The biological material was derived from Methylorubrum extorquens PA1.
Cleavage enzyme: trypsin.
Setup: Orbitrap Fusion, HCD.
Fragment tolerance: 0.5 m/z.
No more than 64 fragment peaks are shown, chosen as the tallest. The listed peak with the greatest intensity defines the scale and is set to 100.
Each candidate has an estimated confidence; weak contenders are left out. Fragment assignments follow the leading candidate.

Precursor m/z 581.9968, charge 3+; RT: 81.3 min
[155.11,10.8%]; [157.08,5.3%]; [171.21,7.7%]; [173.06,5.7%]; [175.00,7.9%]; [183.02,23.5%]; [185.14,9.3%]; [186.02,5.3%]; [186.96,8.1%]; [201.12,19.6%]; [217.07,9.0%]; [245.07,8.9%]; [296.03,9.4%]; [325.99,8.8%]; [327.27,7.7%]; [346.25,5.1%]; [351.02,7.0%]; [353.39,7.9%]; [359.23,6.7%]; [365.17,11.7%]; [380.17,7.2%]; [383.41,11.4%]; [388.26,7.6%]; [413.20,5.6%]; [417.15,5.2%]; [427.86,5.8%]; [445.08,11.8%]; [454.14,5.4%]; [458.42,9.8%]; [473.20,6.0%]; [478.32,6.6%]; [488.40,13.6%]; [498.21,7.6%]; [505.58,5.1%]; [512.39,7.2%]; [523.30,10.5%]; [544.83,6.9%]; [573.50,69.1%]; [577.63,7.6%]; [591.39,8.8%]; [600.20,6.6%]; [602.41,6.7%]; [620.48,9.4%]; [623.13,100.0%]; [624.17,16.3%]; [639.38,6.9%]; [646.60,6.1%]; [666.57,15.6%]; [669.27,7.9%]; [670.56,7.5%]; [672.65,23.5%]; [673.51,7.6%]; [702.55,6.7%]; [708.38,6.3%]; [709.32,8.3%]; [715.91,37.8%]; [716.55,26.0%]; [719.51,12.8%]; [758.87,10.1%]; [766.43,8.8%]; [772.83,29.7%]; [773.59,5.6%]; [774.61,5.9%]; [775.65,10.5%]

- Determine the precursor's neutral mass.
  The expression (m/z − 1.00728) × 3 evaluates to 1742.969 Da.

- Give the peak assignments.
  {"y(11)(2+)": 623.13, "y(10)(2+)": 573.50, "y(13)(2+)": 715.91, "y(14)(2+)": 772.83, "y(12)(2+)": 672.65, "b(2)-18": 183.02, "b(2)": 201.12, "y(8)(2+)": 488.40, "y(6)": 775.65, "y(8)(3+)": 325.99, "y(1)": 175.00, "y(9)(2+)": 544.83, "y(3)": 478.32, "a(2)": 173.06}

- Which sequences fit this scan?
  1) EALSVVGLSLPEAFRR, probability 0.99

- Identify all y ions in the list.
  y1, y3, y6, y8, y9, y10, y11, y12, y13 and y14.